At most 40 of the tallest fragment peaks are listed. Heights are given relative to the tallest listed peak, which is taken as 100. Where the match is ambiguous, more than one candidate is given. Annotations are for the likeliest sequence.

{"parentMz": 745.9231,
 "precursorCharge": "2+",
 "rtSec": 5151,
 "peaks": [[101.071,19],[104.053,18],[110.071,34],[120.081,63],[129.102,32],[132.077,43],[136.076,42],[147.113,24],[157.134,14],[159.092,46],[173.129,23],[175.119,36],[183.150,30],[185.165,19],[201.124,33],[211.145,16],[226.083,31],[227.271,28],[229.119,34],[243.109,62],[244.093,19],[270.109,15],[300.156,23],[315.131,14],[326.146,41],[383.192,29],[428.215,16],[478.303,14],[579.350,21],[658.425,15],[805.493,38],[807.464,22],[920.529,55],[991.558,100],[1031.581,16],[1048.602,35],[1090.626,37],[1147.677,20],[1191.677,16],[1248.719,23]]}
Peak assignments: y1 175.119, y6 658.425, y7 805.493, y8 920.529, y9 991.558, y10 1090.626, y11 1191.677, b2 229.119, b3 300.156, b4-H2O 383.192, a2 201.124, immonium F 120.081
Top candidate: IDATVADFLSALVR
Estimated probability: 0.90
Modified residues: none | Theoretical neutral mass: 1489.8140 Da | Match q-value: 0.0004 | Neutral mass: 1489.832 Da | Stretches of unproven order: I1-D2, L9-V13

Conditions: Digestion enzyme: trypsin. The data were collected using HCD fragmentation.